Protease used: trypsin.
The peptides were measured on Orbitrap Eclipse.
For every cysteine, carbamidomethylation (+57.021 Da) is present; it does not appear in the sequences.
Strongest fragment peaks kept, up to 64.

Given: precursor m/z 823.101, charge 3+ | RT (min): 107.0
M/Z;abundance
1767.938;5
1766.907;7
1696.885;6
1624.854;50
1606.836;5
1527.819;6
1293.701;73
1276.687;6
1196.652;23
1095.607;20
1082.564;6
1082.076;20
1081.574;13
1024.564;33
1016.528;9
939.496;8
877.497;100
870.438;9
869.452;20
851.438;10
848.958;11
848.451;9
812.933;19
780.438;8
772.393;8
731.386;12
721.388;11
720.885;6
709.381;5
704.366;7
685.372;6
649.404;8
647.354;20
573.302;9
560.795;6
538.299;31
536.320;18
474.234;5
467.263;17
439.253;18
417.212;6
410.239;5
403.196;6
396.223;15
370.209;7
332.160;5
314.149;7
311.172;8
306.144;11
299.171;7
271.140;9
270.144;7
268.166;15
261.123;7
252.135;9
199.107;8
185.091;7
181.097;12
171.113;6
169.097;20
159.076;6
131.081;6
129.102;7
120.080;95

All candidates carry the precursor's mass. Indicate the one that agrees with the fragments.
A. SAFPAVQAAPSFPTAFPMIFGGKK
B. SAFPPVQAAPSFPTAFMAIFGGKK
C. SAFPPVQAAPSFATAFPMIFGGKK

Choose A, SAFPAVQAAPSFPTAFPMIFGGKK. A count of matched b and y ions gives 23 for A, 7 for B and 13 for C.

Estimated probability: 99%
Matched peaks:
m/z 877.497: y8
m/z 120.080: imm. F
m/z 1293.701: y12
m/z 1624.854: y15
m/z 1024.564: y9
m/z 538.299: internal PAVQAA
m/z 1196.652: y11
m/z 1082.076: y21(2+) M+1
m/z 1095.607: y10
m/z 169.097: internal PA
m/z 647.354: y12(2+)
m/z 812.933: y15(2+)
m/z 439.253: y8(2+)
m/z 536.320: y5
m/z 467.263: internal PAVQA
m/z 396.223: internal PAVQ
m/z 268.166: internal PAV
m/z 1081.574: y21(2+)
m/z 181.097: internal PT-18
m/z 848.958: y16(2+) M+1
m/z 721.388: y21(3+)
m/z 306.144: b3
m/z 848.451: y16(2+)
m/z 271.140: internal QAA
m/z 573.302: b6
m/z 252.135: internal PTA-18
m/z 649.404: y6
m/z 199.107: internal PT
m/z 780.438: y7
m/z 772.393: b8
m/z 939.496: y18-17(2+)
m/z 314.149: internal PSF-18
m/z 185.091: internal PS
m/z 370.209: internal AVQA
m/z 270.144: internal PTA
m/z 299.171: internal AVQ
m/z 129.102: y1-18
m/z 1766.907: y17
m/z 159.076: b2
m/z 131.081: a2
m/z 417.212: internal FPTA
m/z 1527.819: y14
m/z 171.113: internal AV
m/z 720.885: y13(2+)
m/z 403.196: b4
m/z 1276.687: y12-17
m/z 474.234: b5
m/z 1606.836: y15-18
m/z 332.160: internal PSF